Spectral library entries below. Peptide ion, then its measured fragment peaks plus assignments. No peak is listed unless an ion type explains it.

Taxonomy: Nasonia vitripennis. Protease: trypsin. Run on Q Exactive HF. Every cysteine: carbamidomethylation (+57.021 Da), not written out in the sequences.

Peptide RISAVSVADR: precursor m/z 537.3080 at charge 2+
86.097 60.98 imm(L/I)
112.087 11.58 imm(R-NH3)
129.113 3.94 a1
157.109 13.25 y1-H2O
158.092 7.92 y1-NH3
175.119 100.00 y1
273.118 9.90 y2-NH3
344.157 8.86 y3-NH3
528.303 16.37 precursor-H2O 2+
528.794 72.82 precursor-NH3 2+
547.278 3.52 y5
614.363 4.38 b6
685.432 3.51 a7
713.427 8.47 b7
784.473 8.79 b8
804.421 8.24 y8
882.472 3.61 b9-NH3
899.495 49.67 b9
917.498 13.80 y9
Posterior probability: 0.99

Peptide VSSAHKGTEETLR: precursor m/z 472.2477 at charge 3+
110.072 25.71 imm(H)
159.113 30.57 a2
169.097 2.30 b2-H2O
175.072 2.06 SS internal
175.119 9.42 y1
187.108 20.76 b2
209.104 8.56 AH internal
256.130 2.68 b3-H2O
266.162 11.11 HK internal
278.125 6.35 SAH-H2O internal
296.135 13.18 SAH internal
383.167 13.48 SSAH internal
389.249 8.66 y3
410.212 2.97 y11 3+
424.226 5.23 SAHK internal
439.227 3.57 y12 3+
467.252 8.01 y8 2+
518.291 9.97 y4
526.778 3.14 y9-H2O 2+
535.781 43.60 y9 2+
571.305 13.84 y10 2+
605.813 2.07 y11-H2O 2+
614.816 50.73 y11 2+
647.336 5.74 y5
649.825 10.10 y12-NH3 2+
658.332 100.00 y12 2+
748.380 7.31 y6
787.386 2.38 y7-H2O
805.403 63.82 y7
915.480 2.00 y8-H2O
933.496 31.62 y8
Posterior probability: 0.99